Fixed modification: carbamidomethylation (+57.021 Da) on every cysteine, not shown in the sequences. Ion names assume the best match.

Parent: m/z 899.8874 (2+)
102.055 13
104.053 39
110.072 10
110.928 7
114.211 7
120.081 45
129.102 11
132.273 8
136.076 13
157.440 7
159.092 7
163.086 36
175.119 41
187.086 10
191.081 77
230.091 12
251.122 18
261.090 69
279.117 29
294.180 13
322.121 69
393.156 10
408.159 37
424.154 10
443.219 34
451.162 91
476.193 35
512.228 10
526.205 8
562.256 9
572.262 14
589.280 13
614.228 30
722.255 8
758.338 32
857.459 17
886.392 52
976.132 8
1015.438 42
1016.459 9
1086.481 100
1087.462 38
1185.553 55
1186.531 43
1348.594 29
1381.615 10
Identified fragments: 102.055 is imm. E; 104.053 is imm. M; 110.072 is imm. H; 120.081 is imm. F; 136.076 is imm. Y; 159.092 is imm. W; 163.086 is a1; 175.119 is y1; 191.081 is b1; 261.090 is int(ME); 322.121 is b2; 424.154 is int(MEY); 443.219 is y3; 451.162 is b3; 572.262 is y4; 614.228 is b4; 758.338 is y5; 886.392 is y6; 1015.438 is y7; 1086.481 is y8; 1185.553 is y9; 1348.594 is y10
Proposed peptides: {"(+43.01)-FMEYVAEQWEMHR": "very likely, 85%"}
Mods: carbamylation on the N-terminus
Formula: C80H111N21O23S2
Mass error: -0.0 ppm
Explained intensity: 71%
Source protein: Protein regulator of cytokinesis 1 (PRC1, O43663)
Residues: 428-440
Species: Homo sapiens
Residues whose order the peaks leave open: M11-H12

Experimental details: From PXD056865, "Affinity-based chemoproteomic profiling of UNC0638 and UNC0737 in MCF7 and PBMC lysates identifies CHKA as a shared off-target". The sample is from Homo sapiens. The proteins underwent trypsin digestion. Spectra were acquired on Q Exactive. Note that fragments of known charge are reported as if singly charged.